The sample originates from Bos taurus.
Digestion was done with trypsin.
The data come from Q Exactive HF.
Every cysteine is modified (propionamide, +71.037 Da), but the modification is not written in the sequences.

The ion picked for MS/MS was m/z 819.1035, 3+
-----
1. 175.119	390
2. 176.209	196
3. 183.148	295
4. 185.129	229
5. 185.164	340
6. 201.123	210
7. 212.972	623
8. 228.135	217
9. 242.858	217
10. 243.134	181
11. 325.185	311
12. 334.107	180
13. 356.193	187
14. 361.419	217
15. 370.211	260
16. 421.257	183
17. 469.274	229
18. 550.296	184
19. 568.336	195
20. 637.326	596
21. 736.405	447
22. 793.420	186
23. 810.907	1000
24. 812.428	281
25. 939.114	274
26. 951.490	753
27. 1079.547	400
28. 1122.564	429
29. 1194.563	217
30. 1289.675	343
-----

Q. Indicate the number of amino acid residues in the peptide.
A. Residues: 23.

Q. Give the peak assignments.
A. 175.12 [y1], 421.26 [y3], 550.30 [y4], 637.33 [y5], 736.41 [y6], 951.49 [y8], 1079.55 [y9], 1289.68 [y11], 185.13 [b2], 370.21 [b4], 469.27 [b5], 568.34 [b6], 793.42 [b8-17], 228.14 [int(VQ)], 243.13 [int(LE)], 325.19 [int(GGPL)], 356.19 [int(QNL)]

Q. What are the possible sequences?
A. IANAVVQNLEGGPLQSQVSEVFR (firm, 99%)